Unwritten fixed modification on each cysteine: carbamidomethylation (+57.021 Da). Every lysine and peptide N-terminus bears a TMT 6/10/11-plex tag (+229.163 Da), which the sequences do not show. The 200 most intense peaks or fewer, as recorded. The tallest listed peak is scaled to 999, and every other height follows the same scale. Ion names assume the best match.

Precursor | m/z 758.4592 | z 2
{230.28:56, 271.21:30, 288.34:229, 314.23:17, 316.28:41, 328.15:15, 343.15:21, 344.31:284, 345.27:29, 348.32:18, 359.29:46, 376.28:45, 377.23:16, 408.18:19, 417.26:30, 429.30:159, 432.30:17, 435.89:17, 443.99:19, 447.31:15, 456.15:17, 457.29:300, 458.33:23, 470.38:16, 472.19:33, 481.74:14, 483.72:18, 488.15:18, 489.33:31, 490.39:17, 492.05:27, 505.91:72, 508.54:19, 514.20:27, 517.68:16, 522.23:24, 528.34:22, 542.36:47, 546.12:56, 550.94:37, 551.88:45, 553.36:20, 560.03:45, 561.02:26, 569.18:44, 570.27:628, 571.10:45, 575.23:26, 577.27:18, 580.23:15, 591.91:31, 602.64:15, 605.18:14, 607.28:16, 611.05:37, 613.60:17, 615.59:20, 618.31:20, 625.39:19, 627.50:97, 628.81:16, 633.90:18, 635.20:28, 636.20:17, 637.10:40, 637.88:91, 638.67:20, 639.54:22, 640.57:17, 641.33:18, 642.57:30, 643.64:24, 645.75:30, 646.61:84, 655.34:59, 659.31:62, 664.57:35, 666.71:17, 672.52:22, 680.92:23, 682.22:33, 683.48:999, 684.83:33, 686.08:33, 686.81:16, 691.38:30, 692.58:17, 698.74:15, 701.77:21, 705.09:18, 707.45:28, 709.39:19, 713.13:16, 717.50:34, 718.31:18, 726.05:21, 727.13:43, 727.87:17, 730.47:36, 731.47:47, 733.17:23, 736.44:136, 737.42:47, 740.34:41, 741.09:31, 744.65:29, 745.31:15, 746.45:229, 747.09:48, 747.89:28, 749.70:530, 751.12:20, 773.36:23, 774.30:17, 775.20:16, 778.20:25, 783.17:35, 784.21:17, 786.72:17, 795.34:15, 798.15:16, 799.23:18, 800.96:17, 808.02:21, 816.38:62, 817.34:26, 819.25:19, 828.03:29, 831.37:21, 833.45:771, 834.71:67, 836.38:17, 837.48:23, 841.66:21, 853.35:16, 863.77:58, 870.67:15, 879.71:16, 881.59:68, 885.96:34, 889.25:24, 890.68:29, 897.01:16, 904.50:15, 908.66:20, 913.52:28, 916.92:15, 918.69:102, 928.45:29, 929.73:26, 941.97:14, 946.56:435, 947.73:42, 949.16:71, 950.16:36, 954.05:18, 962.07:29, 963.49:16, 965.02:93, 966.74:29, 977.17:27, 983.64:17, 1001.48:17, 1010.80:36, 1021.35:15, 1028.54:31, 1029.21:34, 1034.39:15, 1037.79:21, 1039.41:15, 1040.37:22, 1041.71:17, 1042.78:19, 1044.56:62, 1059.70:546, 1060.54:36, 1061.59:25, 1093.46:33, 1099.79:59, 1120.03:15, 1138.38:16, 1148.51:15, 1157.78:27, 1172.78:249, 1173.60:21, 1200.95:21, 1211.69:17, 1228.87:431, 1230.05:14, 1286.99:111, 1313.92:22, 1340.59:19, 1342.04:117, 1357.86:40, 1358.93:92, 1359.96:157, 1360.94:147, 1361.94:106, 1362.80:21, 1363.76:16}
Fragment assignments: 271.21: y(2)-NH3, 288.34: y(2), 316.28: a(1), 344.31: b(1), 417.26: y(3), 429.30: a(2), 457.29: b(2), 458.33: b(2) M+1, 542.36: a(3), 570.27: b(3), 571.10: b(3) M+1, 683.48: b(4), 736.44: y(6), 737.42: y(6) M+1, 749.70: precursor-H2O 2+, 833.45: y(7), 881.59: b(6), 946.56: y(8), 947.73: y(8) M+1, 1059.70: y(9), 1060.54: y(9) M+1, 1099.79: b(8), 1172.78: y(10), 1173.60: y(10) M+1, 1228.87: b(9), 1230.05: b(9) M+1, 1342.04: b(10)
Hits: {"NILLPTFAQ(+0.98)LR": "confident, 99%"}
Elemental formula: C68[13C]4H119N16[15N]O18
Theoretical neutral mass: 1514.9024 Da
Precursor error: +1.0 ppm
Bond coverage: 9 of 10
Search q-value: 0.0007
Organism: Paratrimastix pyriformis
Stretches of unproven order: F7-A8

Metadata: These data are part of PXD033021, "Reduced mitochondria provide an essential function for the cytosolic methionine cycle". Species sampled: Paratrimastix pyriformis. Protease for the digest: trypsin. Mass spectrometer Orbitrap Fusion, fragmentation CID. The fragment scans are low resolution (about ±0.5 m/z).